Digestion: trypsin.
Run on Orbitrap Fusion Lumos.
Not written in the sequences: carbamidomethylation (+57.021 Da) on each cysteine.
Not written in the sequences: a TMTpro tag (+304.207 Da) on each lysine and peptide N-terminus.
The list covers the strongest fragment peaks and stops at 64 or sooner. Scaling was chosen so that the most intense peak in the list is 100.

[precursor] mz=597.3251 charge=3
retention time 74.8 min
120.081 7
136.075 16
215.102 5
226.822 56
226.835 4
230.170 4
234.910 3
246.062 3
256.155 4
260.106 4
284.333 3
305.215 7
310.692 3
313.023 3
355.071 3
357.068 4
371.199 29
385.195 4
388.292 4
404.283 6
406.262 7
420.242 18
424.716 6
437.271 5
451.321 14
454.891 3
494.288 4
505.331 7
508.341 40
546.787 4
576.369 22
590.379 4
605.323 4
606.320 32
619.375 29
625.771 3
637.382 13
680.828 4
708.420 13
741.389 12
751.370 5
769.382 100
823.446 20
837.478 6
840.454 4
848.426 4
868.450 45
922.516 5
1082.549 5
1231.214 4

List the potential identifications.
DWYVVDAT[Formyl]GK
Match probability: 90%

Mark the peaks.
451.321 -> y1, 508.341 -> y2, 637.382 -> y3, 708.420 -> y4, 823.446 -> y5, 922.516 -> y6, 420.242 -> b1, 606.320 -> b2, 769.382 -> b3, 868.450 -> b4, 1082.549 -> b6, 619.375 -> y3-18, 751.370 -> b3-18, 741.389 -> a3, 840.454 -> a4, 215.102 -> int(VD), 136.075 -> imm. Y, 305.215 -> cleaved tag